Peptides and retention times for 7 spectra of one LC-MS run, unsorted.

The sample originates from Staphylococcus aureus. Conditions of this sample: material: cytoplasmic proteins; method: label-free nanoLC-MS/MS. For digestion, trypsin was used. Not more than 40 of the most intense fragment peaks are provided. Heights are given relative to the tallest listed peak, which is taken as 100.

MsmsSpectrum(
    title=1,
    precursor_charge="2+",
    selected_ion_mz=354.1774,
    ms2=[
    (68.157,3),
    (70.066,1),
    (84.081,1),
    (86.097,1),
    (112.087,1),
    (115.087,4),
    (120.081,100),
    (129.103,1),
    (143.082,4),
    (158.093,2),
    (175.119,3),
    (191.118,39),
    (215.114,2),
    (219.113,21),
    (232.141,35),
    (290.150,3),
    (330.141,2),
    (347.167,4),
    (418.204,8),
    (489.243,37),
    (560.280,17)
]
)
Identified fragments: 175.119 -> y1 +R, 232.141 -> y2 +G, 347.167 -> y3 +D, 418.204 -> y4 +A, 489.243 -> y5 +A, 560.280 -> y6 +A, 219.113 -> b2 +FA, 290.150 -> b3 +A, 158.093 -> y1-NH3, 215.114 -> y2-NH3, 330.141 -> y3-NH3, 191.118 -> a2, 115.087 -> int. AA-CO, 143.082 -> int. AA, 112.087 -> imm(R-NH3), 120.081 -> imm(F)
Proposed peptides: {"FAAADGR": 0.99}
tR = 25.9 min

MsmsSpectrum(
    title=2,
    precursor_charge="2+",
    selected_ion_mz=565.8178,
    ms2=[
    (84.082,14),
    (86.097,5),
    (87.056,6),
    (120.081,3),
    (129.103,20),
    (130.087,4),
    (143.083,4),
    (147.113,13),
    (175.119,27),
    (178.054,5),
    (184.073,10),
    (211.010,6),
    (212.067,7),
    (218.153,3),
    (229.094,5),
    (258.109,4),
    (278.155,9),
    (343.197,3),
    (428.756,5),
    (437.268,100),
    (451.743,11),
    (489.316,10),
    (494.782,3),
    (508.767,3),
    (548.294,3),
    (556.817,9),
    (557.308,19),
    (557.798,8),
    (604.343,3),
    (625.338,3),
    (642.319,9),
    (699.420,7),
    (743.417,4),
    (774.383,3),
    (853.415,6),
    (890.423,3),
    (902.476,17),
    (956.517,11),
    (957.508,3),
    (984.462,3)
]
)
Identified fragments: 175.119 -> y1 +R, 489.316 -> y4 +VSK, 604.343 -> y5 +D, 437.268 -> y7(2+) +IR, 494.782 -> y8(2+) +D, 143.083 -> b2 +AA, 258.109 -> b3 +D, 642.319 -> b6 +IRD, 956.517 -> b9 +VSK, 743.417 -> y6-NH3, 428.756 -> y7-NH3(2+), 556.817 -> parent-H2O(2+), 557.308 -> parent-NH3(2+), 84.082 -> imm(K-NH3), 86.097 -> imm(L/I)
Proposed peptides: {"AADIRDVSKR": 0.99}
tR = 49.9 min

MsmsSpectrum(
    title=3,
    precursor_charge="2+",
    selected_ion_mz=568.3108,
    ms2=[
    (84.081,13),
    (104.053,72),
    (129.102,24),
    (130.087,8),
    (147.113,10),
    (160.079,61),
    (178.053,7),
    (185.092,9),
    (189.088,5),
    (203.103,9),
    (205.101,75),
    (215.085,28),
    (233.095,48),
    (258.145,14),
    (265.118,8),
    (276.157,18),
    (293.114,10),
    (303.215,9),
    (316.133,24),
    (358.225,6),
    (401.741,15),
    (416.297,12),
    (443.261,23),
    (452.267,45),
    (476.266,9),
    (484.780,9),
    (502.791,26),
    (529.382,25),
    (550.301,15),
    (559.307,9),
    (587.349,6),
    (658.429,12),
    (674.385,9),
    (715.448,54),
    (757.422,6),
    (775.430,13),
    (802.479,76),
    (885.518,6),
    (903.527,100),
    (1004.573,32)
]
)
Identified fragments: 147.113 -> y1 +K, 303.215 -> y2 +R, 416.297 -> y3 +I, 529.382 -> y4 +I, 658.429 -> y5 +E, 715.448 -> y6 +G, 358.225 -> y6(2+), 802.479 -> y7 +S, 401.741 -> y7(2+), 903.527 -> y8 +T, 452.267 -> y8(2+), 1004.573 -> y9 +T, 502.791 -> y9(2+), 233.095 -> b2 +MT, 129.102 -> y1-H2O, 130.087 -> y1-NH3, 885.518 -> y8-H2O, 443.261 -> y8-H2O(2+), 215.085 -> b2-H2O, 316.133 -> b3-H2O, 205.101 -> a2, 559.307 -> parent-H2O(2+), 185.092 -> int. TT-H2O, 189.088 -> int. TS, 203.103 -> int. TT, 84.081 -> imm(K-NH3), 104.053 -> imm(M)
Proposed peptides: {"MTTSGEIIRK": 0.99}
tR = 50.9 min

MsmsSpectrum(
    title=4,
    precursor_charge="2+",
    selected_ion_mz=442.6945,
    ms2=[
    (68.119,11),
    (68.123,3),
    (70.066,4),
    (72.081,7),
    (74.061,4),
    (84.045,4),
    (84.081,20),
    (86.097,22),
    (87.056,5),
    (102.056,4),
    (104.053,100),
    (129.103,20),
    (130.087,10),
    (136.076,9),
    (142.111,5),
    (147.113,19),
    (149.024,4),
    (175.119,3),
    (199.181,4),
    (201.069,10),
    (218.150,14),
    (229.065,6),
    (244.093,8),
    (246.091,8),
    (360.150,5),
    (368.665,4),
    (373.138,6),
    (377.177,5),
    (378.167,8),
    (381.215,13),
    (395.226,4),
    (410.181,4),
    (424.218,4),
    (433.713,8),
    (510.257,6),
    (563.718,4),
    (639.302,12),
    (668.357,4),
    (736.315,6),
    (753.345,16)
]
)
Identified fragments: 147.113 -> y1 +K, 218.150 -> y2 +A, 381.215 -> y3 +Y, 510.257 -> y4 +E, 639.302 -> y5 +E, 753.345 -> y6 +N, 377.177 -> y6(2+), 246.091 -> b2 +MN, 129.103 -> y1-H2O, 130.087 -> y1-NH3, 736.315 -> y6-NH3, 368.665 -> y6-NH3(2+), 229.065 -> b2-NH3, 244.093 -> int. NE, 373.138 -> int. NEE, 84.045 -> imm(E-H2O), 84.081 -> imm(K-NH3), 87.056 -> imm(N), 102.056 -> imm(E), 104.053 -> imm(M), 136.076 -> imm(Y)
Proposed peptides: {"MNEEYAK": 0.99}
tR = 29.3 min

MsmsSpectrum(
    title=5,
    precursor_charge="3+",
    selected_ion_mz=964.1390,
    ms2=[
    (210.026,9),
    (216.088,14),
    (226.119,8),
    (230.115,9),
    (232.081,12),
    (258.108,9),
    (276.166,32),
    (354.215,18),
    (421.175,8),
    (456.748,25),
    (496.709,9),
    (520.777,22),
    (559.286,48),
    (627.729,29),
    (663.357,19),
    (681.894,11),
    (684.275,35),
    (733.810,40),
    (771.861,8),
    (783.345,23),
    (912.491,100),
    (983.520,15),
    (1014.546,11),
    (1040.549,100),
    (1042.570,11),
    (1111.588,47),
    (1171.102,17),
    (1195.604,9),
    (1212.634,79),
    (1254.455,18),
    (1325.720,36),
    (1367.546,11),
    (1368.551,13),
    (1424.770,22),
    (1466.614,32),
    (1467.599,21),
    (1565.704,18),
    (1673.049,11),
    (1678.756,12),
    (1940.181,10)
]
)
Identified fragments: 276.166 -> y2 +TR, 559.286 -> y5 +PGE, 912.491 -> y8 +PQK, 456.748 -> y8(2+), 983.520 -> y9 +A, 1040.549 -> y10 +G, 520.777 -> y10(2+), 1111.588 -> y11 +A, 1212.634 -> y12 +T, 1325.720 -> y13 +I, 663.357 -> y13(2+), 1424.770 -> y14 +V, 1171.102 -> y22(2+), 258.108 -> b3 +AGE, 421.175 -> b4 +Y, 1254.455 -> b11, 627.729 -> b11(2+), 1367.546 -> b12 +L, 684.275 -> b12(2+), 1466.614 -> b13 +V, 733.810 -> b13(2+), 1565.704 -> b14 +V, 783.345 -> b14(2+), 1678.756 -> b15 +I, 1195.604 -> y12-NH3, 230.115 -> a3, 226.119 -> int. PQ, 354.215 -> int. PQK, 1368.551 -> b12 M+1
Proposed peptides: {"AGEYEDC(cam)KDADLVVITAGAPQKPGETR": 0.99}
tR = 109.5 min

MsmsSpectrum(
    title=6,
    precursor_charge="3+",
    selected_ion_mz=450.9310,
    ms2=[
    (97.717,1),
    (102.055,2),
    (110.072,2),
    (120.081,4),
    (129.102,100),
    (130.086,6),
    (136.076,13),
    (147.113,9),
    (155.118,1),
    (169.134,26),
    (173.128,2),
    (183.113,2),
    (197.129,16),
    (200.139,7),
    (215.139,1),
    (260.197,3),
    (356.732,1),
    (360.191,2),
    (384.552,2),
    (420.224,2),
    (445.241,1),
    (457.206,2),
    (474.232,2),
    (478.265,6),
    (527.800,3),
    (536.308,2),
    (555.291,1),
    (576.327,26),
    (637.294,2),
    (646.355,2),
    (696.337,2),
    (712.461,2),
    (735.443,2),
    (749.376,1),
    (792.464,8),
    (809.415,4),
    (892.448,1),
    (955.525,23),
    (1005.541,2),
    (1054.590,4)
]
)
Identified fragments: 147.113 -> y1 +K, 260.197 -> y2 +L, 536.308 -> y4 +EF, 735.443 -> y6 +AK, 792.464 -> y7 +G, 955.525 -> y8 +Y, 478.265 -> y8(2+), 1054.590 -> y9 +V, 527.800 -> y9(2+), 576.327 -> y10(2+) +P, 384.552 -> y10(3+), 200.139 -> b2 +AK, 129.102 -> y1-H2O, 130.086 -> y1-NH3, 183.113 -> b2-NH3, 360.191 -> int. PVY, 420.224 -> int. YGAK, 102.055 -> imm(E), 120.081 -> imm(F), 136.076 -> imm(Y)
Proposed peptides: {"AKPVYGAKEFLK": 0.99}
tR = 111.0 min

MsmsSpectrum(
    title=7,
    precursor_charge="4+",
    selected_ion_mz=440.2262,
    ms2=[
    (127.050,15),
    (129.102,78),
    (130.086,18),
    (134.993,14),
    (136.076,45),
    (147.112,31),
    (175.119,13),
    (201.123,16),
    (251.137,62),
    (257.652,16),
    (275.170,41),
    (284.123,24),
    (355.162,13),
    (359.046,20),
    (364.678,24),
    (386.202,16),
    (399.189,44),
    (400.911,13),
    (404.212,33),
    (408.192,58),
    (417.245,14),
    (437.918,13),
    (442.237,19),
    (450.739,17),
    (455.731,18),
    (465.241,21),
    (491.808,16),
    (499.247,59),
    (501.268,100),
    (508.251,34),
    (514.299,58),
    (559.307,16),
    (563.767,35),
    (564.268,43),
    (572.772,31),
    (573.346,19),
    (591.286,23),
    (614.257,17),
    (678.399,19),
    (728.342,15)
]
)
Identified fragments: 147.112 -> y1 +K, 275.170 -> y3 +GA, 404.212 -> y4 +E, 501.268 -> y5 +P, 251.137 -> y5(2+), 591.286 -> b5, 728.342 -> b6 +H, 364.678 -> b6(2+), 408.192 -> b7(2+) +S, 508.251 -> b9(2+) +IS, 572.772 -> b10(2+) +E, 129.102 -> y1-H2O, 130.086 -> y1-NH3, 201.123 -> y2-NH3, 386.202 -> y4-H2O, 399.189 -> b7-H2O(2+), 455.731 -> b8-H2O(2+), 499.247 -> b9-H2O(2+), 563.767 -> b10-H2O(2+), 284.123 -> int. PEG, 355.162 -> int. PEGA, 564.268 -> b10-H2O(2+) M+1
Proposed peptides: {"ARDTFHSISELPEGAK": 0.99}
tR = 115.5 min